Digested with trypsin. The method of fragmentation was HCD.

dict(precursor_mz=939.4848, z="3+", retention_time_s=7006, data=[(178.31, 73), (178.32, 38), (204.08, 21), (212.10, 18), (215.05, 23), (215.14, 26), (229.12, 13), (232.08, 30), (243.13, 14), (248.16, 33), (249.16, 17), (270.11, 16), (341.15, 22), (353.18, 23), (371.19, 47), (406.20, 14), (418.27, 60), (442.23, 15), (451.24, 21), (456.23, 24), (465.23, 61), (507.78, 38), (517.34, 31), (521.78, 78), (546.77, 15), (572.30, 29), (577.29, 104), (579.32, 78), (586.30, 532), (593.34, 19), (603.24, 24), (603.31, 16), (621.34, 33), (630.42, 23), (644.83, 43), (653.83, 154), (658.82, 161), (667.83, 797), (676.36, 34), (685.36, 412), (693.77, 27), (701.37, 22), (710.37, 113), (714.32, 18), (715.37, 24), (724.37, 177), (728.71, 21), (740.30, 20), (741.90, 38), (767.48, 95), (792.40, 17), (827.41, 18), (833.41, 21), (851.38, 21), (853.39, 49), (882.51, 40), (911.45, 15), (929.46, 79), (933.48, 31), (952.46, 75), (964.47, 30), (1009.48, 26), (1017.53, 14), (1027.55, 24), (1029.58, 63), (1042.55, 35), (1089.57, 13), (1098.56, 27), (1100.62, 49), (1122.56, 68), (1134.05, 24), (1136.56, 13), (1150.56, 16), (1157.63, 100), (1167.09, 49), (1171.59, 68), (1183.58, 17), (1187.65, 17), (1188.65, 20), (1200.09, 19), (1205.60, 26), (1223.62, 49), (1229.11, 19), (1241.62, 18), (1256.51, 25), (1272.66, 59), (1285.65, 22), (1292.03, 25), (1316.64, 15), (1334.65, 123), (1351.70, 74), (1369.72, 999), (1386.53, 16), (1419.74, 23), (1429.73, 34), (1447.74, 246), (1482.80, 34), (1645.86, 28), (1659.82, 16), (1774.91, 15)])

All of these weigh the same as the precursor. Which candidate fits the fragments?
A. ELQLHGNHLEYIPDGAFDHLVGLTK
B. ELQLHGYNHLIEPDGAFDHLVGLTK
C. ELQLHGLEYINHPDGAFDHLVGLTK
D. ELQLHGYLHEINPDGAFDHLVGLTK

A
Compare the matched b and y ions: 36 for A, 27 for B, 24 for C and 24 for D.

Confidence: secure
Matched peaks: 1369.72 y13, 667.83 b11(2+), 586.30 b10(2+), 685.36 y13(2+), 1447.74 b12, 724.37 b12(2+), 658.82 b11-H2O(2+), 1334.65 b11, 577.29 b10-H2O(2+), 1157.63 y11, 767.48 y7, 929.46 b8, 579.32 y11(2+), 521.78 b9(2+), 1351.70 y13-H2O, 1171.59 b10, 1029.58 y9, 465.23 b8(2+), 418.27 y4, 1272.66 y12, 1100.62 y10, 1167.09 y21(2+), 371.19 b3, 882.51 y8, 741.90 y14(2+), 1042.55 b9, 1482.80 y14, 1429.73 b12-H2O, 676.36 y13-H2O(2+), 621.34 b5, 248.16 y2, 517.34 y5, 933.48 parent-H2O(3+), 1645.86 y15, 1098.56 y20(2+), 215.14 a2, 456.23 b8-H2O(2+), 715.37 b12-H2O(2+), 603.24 internal PDGAFD, 630.42 y6, 353.18 b3-H2O, 1419.74 a12, 341.15 internal PDGA, 593.34 a5, 1200.09 b21(2+), 792.40 b7, 270.11 internal PDG, 1150.56 b20(2+), 1659.82 b14, 1316.64 b11-H2O, 1774.91 y16, 911.45 b8-H2O, 243.13 b2, 406.20 internal LEY